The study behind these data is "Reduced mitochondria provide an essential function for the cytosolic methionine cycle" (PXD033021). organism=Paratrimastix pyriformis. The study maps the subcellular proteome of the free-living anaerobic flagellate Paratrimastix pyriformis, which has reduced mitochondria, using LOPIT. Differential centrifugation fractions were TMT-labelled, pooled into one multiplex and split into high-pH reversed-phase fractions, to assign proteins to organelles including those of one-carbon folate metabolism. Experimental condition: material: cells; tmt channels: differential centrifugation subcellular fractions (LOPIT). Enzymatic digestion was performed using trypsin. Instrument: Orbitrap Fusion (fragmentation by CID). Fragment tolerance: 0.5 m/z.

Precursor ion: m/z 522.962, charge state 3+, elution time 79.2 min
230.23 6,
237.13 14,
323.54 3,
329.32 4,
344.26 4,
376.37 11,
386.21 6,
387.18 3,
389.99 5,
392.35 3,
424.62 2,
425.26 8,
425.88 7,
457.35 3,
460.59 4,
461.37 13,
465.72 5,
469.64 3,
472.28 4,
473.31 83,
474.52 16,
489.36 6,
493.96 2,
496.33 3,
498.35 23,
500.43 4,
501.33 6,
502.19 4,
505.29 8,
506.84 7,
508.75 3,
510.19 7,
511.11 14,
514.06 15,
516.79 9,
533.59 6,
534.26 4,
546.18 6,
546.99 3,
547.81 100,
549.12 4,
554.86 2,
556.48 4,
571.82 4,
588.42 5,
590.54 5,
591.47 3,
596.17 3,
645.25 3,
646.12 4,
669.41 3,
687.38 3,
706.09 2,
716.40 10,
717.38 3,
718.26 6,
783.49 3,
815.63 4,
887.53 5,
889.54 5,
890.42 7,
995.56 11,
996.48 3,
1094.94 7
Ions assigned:
- y1, 376.37
- y2, 473.31
- y2^2, 237.13
- y6^2, 425.26
- b1, 344.26
- b7, 995.56
- b7^2, 498.35
- b8^2, 547.81
- b7 13C, 996.48
Ranked matches:
  [+229.1629]-NTC[+57.0215]IYGGVPK[+229.1629], near certain
Modifications: a TMT 6/10/11-plex tag on the N-terminus, carbamidomethylation on C3 and a TMT 6/10/11-plex tag on K10
Formula: C64[13C]8H117N15[15N]2O19S
Calculated mass: 1565.8641 Da
Intensity explained: 47%
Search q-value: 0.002
Protein: RNA helicase (PAPYR_6959, A0ABQ8UH38)
Location: 498-507
Species: Paratrimastix pyriformis
Stretches of unproven order: T2-I4, Y5-G7